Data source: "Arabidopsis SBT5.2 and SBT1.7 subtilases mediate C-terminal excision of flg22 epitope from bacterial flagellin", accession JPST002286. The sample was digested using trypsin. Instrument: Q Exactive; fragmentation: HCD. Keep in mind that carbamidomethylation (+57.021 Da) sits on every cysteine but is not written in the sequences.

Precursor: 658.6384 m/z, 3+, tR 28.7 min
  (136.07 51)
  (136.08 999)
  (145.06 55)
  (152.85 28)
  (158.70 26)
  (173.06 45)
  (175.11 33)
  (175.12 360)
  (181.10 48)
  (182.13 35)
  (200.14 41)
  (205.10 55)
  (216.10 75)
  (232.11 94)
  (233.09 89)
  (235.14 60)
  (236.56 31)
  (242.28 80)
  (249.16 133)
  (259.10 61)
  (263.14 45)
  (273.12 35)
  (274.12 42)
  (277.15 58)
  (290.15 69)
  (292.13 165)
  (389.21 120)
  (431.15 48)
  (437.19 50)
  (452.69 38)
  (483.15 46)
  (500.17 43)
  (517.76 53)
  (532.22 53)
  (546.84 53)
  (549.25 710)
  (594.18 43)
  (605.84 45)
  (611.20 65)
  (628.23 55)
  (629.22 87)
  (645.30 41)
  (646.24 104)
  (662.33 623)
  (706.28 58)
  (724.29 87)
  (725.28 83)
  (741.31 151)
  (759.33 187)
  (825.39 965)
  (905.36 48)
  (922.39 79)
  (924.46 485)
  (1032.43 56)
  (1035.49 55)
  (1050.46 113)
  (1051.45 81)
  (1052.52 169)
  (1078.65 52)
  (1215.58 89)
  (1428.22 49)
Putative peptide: DGSGNSQLYQVYLCVDR
Match confidence: very strong, 99%
Alternatives: none in contention
Precursor error: -0.8 ppm; Backbone bonds with an ion: 12 of 16; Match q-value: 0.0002; Neutral mass: 1972.893 Da; Order taken from the database: D1-G2, S3-N5, S6-Q7
Ions assigned:
- y1, 175.12
- y2, 290.15
- y3, 389.21
- y4, 549.25
- y5, 662.33
- y6, 825.39
- y7, 924.46
- y8, 1052.52
- y9, 1215.58
- b2, 173.06
- b5, 431.15
- b7, 646.24
- b8, 759.33
- b9, 922.39
- b10, 1050.46
- y2-NH3, 273.12
- y4-NH3, 532.22
- y5-NH3, 645.30
- y8-NH3, 1035.49
- y8-H2O^2, 517.76
- b6-H2O, 500.17
- b7-H2O, 628.23
- b7-NH3, 629.22
- b8-H2O, 741.31
- b9-NH3, 905.36
- b10-H2O, 1032.43
- a2, 145.06
- SQ internal, 216.10
- VY-CO internal, 235.14
- LY-CO internal, 249.16
- SGN internal, 259.10
- VY internal, 263.14
- LC internal, 274.12
- LY internal, 277.15
- YQ internal, 292.13
- YLC internal, 437.19
- imm Y, 136.08